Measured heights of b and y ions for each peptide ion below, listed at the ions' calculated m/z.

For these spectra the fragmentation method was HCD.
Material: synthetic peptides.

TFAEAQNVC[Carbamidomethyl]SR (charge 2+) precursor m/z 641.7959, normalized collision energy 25
175.119 / 4 y1
249.123 / 68 b2
262.151 / 10 y2
320.160 / 34 b3
382.179 / 2 y6^2
417.698 / 7 y7^2
422.182 / 35 y3
449.203 / 19 b4
482.219 / 3 y8^2
517.738 / 26 y9^2
520.240 / 11 b5
521.250 / 18 y4
591.272 / 9 y10^2
635.293 / 43 y5
648.299 / 6 b6
762.342 / 3 b7
763.352 / 54 y6
834.389 / 75 y7
861.410 / 6 b8
963.431 / 49 y8
1034.468 / 100 y9

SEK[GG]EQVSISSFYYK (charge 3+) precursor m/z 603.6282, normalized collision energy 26
147.113 / 5 y1
217.082 / 13 b2
310.176 / 7 y2
358.664 / 5 b5^2
408.198 / 10 b6^2
451.714 / 9 b7^2
459.220 / 5 b3
473.239 / 8 y3
588.262 / 6 b4
620.308 / 10 y4
707.340 / 29 y5
716.321 / 28 b5
794.372 / 100 y6
796.901 / 12 y12^2
815.389 / 15 b6
902.421 / 21 b7
907.456 / 36 y7
994.488 / 67 y8
1093.556 / 7 y9

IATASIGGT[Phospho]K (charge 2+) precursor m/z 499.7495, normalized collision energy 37
147.113 / 76 y1
185.128 / 100 b2
286.176 / 21 b3
442.170 / 39 y4
555.254 / 23 y5
642.286 / 33 y6
713.323 / 18 y7
814.371 / 25 y8
885.408 / 23 y9

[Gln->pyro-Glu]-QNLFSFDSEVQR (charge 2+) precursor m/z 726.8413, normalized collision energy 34
175.119 / 45 y1
226.082 / 17 b2
303.178 / 25 y2
339.166 / 100 b3
402.246 / 30 y3
486.235 / 13 b4
531.289 / 12 y4
573.267 / 6 b5
618.321 / 67 y5
733.348 / 61 y6
880.416 / 44 y7
967.448 / 70 y8
1114.516 / 8 y9

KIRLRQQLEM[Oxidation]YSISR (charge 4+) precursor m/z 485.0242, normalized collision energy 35
175.119 / 21 y1
188.121 / 1 y3^2
231.637 / 2 y4^2
262.151 / 41 y2
308.535 / 2 b7^3
334.240 / 1 b5^2
346.229 / 4 b8^3
375.235 / 75 y3
389.244 / 20 b9^3
398.269 / 2 b6^2
438.255 / 14 b10^3
462.267 / 97 y4
518.841 / 16 b8^2
521.621 / 3 b12^3
583.362 / 100 b9^2
625.330 / 22 y5
656.880 / 51 b10^2
738.411 / 5 b11^2
772.366 / 1 y6

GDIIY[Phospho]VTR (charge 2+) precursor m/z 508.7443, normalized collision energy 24
173.056 / 4 b2
175.119 / 4 y1
276.167 / 7 y2
286.140 / 41 b3
366.178 / 31 y5^2
375.235 / 9 y3
399.224 / 7 b4
422.720 / 53 y6^2
480.234 / 1 y7^2
618.265 / 100 y4
642.253 / 3 b5
731.349 / 82 y5
741.322 / 2 b6
844.433 / 8 y6

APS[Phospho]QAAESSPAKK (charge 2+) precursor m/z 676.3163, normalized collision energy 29
147.113 / 23 y1
275.208 / 13 y2
336.096 / 16 b3
443.298 / 32 y4
444.743 / 11 y9^2
464.154 / 9 b4
508.772 / 29 y10^2
530.330 / 23 y5
535.191 / 22 b5
592.271 / 63 y11^2
606.228 / 19 b6
617.362 / 38 y6
640.798 / 49 y12^2
735.271 / 21 b7
746.404 / 42 y7
817.441 / 100 y8
888.479 / 62 y9
1016.537 / 39 y10
1183.535 / 18 y11

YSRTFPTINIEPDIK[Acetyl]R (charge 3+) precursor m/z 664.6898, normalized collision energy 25
175.119 / 1 y1
335.698 / 27 y5^2
345.224 / 3 y2
376.690 / 2 b6^2
400.219 / 1 y6^2
427.214 / 3 b7^2
458.309 / 5 y3
483.756 / 8 b8^2
513.783 / 2 y8^2
540.777 / 34 b9^2
573.336 / 3 y4
597.319 / 19 b10^2
655.320 / 10 b5
661.841 / 9 b11^2
669.375 / 1 y11^2
670.388 / 100 y5
799.431 / 36 y6
853.420 / 14 b7
912.515 / 11 y7
966.504 / 18 b8
1026.558 / 12 y8
1080.547 / 26 b9
1193.631 / 5 b10
1322.674 / 9 b11

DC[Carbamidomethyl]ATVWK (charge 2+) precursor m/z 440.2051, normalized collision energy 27
147.113 / 18 y1
276.065 / 33 b2
333.192 / 47 y2
347.102 / 5 b3
382.692 / 13 y6^2
432.261 / 14 y3
448.150 / 4 b4
533.308 / 37 y4
604.345 / 100 y5
764.376 / 3 y6

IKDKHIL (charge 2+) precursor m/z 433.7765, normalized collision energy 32
132.102 / 18 y1
242.186 / 14 b2
245.186 / 25 y2
311.687 / 26 b5^2
357.213 / 18 b3
368.229 / 28 b6^2
377.235 / 94 y6^2
382.245 / 72 y3
485.308 / 24 b4
510.340 / 26 y4
622.367 / 86 b5
625.367 / 82 y5
735.451 / 18 b6
753.462 / 100 y6

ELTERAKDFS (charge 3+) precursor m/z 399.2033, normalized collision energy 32
106.050 / 40 y1
243.134 / 2 b2
253.118 / 25 y2
315.166 / 3 b5^2
362.193 / 14 y6^2
426.714 / 29 y7^2
477.238 / 100 y8^2
496.240 / 4 y4
533.780 / 5 y9^2
723.378 / 5 y6
852.421 / 4 y7
953.469 / 3 y8

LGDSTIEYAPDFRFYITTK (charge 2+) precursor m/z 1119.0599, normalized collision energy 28
248.160 / 14 y2
349.208 / 43 y3
462.292 / 14 y4
879.409 / 14 b8
950.447 / 29 b9
976.494 / 71 y16^2
1075.594 / 57 y8
1287.673 / 100 y10
1358.710 / 43 y11
1521.774 / 29 y12
1650.816 / 14 y13